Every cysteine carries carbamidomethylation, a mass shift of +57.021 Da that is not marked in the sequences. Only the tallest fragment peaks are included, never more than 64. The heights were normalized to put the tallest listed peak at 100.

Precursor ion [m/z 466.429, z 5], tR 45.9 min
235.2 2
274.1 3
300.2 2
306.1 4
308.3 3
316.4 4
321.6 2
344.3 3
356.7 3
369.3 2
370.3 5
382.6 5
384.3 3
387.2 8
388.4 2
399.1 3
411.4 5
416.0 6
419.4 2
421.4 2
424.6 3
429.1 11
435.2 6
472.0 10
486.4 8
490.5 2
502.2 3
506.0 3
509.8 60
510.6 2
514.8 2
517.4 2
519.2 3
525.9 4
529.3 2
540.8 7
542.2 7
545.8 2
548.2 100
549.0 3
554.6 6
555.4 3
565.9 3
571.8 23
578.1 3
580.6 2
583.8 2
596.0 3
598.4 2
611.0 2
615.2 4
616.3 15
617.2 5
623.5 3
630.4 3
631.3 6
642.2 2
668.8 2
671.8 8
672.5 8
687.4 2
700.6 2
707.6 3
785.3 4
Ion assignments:
y2 +MR: 306.1
y3 +E: 435.2
y5 +PV: 631.3
y8^2 +PKD: 486.4
y12^3: 472.0
y13^3 +L: 509.8
y14^3 +D: 548.2
y15^3 +A: 571.8
b2 +CL: 274.1
b3 +L: 387.2
b4 +N(deam): 502.2
b5 +N: 616.3
b6 +A: 687.4
b7-NH3: 785.3
b3 M+1: 388.4
b5 M+1: 617.2
Peptide call: CLLN(deam)NADLAPHHPKDPVEMR 70% or CLLNN(deam)ADLAPHHPKDPVEMR 30%

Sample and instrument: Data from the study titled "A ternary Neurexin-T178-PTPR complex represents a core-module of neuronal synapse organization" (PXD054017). Species in the dataset: Mus musculus and Rattus norvegicus. Digested with trypsin. Fragmentation type: CID. Fragment m/z values are accurate only to about 0.5.